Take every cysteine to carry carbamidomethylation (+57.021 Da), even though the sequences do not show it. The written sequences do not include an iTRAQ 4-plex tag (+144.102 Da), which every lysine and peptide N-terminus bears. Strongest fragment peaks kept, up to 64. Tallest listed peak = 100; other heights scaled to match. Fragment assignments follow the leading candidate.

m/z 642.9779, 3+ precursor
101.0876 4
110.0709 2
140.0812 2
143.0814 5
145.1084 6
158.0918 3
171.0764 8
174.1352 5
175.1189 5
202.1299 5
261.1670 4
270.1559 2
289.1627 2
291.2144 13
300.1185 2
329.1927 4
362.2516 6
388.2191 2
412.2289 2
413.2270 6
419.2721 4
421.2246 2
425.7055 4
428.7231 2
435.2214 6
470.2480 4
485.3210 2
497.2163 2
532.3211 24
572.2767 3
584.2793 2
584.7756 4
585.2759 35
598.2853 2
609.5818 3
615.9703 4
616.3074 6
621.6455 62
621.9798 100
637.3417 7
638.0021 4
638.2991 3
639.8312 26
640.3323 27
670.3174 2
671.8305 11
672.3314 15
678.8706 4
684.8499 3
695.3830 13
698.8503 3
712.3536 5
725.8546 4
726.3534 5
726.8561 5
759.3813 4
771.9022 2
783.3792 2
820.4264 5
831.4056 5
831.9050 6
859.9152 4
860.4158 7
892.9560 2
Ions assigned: {"cleaved tag": 145.1084, "y1-NH3": 158.0918, "a1": 174.1352, "y1": 175.1189, "b1": 202.1299, "y3": 329.1927, "y4-CH4SO": 412.2289, "b3": 413.2270, "b8++": 435.2214, "b4": 470.2480, "b11++": 584.7756, "b5": 585.2759, "precursor-CH4SO+++": 621.6455, "precursor-CH4SO+++ isotope": 621.9798, "b6-H2O": 638.2991, "y13-CH4SO++": 639.8312, "y13-CH4SO++ isotope": 640.3323, "y13++": 671.8305, "y13++ isotope": 672.3314, "y7-CH4SO": 695.3830, "b14++": 726.3534, "b14++ isotope": 726.8561, "y7": 759.3813}
Sequence: GPNGDAGRP(+15.99)GEP(+15.99)GLM(+15.99)GPR
Confidence in the match: 0.65
Could also be: -
Neutral mass: 1925.912 Da

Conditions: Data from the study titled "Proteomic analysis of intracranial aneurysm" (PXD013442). Derived from Homo sapiens. Experimental condition: material: brain vessel tissue; groups in itraq mix: control and three intracranial aneurysm subgroups (pooled). The proteins underwent trypsin digestion. Instrument: LTQ Orbitrap; fragmentation: HCD.